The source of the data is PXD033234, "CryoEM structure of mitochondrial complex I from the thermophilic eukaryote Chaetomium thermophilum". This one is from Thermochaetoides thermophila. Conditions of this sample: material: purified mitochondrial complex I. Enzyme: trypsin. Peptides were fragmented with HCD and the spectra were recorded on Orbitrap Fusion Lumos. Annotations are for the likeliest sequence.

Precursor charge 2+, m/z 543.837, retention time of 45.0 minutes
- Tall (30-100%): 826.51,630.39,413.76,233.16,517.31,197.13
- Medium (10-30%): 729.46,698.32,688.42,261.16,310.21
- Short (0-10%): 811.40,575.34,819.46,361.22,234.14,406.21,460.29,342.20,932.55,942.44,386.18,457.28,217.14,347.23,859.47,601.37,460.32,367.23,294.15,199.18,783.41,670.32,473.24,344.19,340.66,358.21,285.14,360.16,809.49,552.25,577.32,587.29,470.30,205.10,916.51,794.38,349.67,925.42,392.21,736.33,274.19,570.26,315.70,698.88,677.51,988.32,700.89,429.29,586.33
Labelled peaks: y8 826.51, y6 630.39, y8^2+ 413.76, a2 233.16, y5 517.31, int PV 197.13, y7 729.46, b2 261.16, int LPV 310.21, y3 361.22, y4 460.29, b4 457.28, int PVLG 367.23, y3-NH3 344.19, b3 358.21, y8-NH3 809.49, y9^2+ 470.30, y2 274.19, y6^2+ 315.70, a4 429.29
Putative peptide: FLPVLGVSVR
Confidence: confident
Modifications: none; Theoretical neutral mass: 1085.6597 Da; Intensity explained: 79%; Backbone bonds with an ion: 8 of 9; Protein match: J domain-containing protein (CTHT_0060520, G0SF21); Order not shown by the fragments: V9-R10